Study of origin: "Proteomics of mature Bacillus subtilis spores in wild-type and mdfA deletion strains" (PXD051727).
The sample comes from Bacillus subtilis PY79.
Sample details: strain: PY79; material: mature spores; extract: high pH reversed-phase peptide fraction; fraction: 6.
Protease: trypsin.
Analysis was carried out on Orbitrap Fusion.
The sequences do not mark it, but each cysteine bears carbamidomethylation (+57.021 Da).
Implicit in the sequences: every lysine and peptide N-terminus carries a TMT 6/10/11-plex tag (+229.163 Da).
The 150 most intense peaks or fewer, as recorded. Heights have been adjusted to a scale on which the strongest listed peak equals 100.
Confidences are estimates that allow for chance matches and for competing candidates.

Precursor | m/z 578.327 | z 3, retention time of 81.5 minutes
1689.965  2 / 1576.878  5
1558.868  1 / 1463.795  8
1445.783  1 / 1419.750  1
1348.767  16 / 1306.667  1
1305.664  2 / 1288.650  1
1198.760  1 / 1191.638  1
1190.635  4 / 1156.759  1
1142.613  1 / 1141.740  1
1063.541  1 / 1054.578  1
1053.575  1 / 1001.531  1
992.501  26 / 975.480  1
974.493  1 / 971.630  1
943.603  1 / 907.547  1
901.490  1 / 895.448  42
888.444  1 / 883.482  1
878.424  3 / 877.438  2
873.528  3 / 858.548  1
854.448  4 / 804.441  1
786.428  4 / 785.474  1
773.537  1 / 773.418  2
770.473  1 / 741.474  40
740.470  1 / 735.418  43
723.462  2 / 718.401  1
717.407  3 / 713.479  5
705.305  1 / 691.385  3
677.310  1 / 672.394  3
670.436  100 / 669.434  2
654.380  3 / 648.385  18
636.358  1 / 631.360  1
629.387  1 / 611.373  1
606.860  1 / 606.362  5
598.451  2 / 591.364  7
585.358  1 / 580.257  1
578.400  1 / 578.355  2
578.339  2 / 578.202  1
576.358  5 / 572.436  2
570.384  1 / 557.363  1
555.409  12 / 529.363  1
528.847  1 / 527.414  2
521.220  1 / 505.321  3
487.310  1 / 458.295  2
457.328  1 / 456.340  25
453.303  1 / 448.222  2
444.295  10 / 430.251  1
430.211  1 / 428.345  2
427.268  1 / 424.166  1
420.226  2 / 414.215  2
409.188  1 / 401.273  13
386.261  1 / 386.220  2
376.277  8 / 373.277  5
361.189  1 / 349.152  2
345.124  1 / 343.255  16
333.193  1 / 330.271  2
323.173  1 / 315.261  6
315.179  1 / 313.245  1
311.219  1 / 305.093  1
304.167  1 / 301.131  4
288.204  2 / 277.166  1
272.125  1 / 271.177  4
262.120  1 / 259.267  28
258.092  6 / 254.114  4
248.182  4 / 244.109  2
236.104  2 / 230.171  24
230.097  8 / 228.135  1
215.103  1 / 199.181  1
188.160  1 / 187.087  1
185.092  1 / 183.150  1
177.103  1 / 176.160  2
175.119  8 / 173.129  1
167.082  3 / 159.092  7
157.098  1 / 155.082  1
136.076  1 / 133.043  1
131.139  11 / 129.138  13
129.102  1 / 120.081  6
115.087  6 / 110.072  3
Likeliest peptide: ILVDAPCSGFGVIR
P(correct): 99%
Lower-ranked matches: -
Elemental formula: C75[13C]4H130N19[15N]O21S | Theoretical neutral mass: 1731.9545 Da | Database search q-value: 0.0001 | Measured neutral mass: 1731.959 Da
Marked peaks: 120.081 [imm. F]; 129.102 [int(GV-CO)]; 129.138 [reporter ion]; 131.139 [reporter ion]; 133.043 [imm. C(cam)]; 157.098 [int(GV)]; 175.119 [y(1)]; 215.103 [int(VD)]; 230.097 [int(PC-CO)]; 230.171 [tag ion]; 258.092 [int(PC)]; 262.120 [int(GFG)]; 271.177 [y(2)-NH3]; 288.204 [y(2)]; 304.167 [int(FGV)]; 305.093 [int(CSG)]; 315.261 [a(1)]; 343.255 [b(1)]; 345.124 [int(PCS)]; 349.152 [int(SGFG)]; 361.189 [int(GFGV)]; 427.268 [y(4)-NH3]; 428.345 [a(2)]; 444.295 [y(4)]; 456.340 [b(2)]; 527.414 [a(3)]; 555.409 [b(3)]; 591.364 [y(5)]; 631.360 [y(6)-NH3]; 648.385 [y(6)]; 670.436 [b(4)]; 713.479 [a(5)]; 717.407 [y(7)-H2O]; 723.462 [b(5)-H2O]; 735.418 [y(7)]; 741.474 [b(5)]; 877.438 [y(8)-H2O]; 878.424 [y(8)-NH3]; 895.448 [y(8)]; 974.493 [y(9)-H2O]; 975.480 [y(9)-NH3]; 992.501 [y(9)]; 1063.541 [y(10)]; 1142.613 [b(9)]; 1445.783 [b(12)]; 1558.868 [b(13)]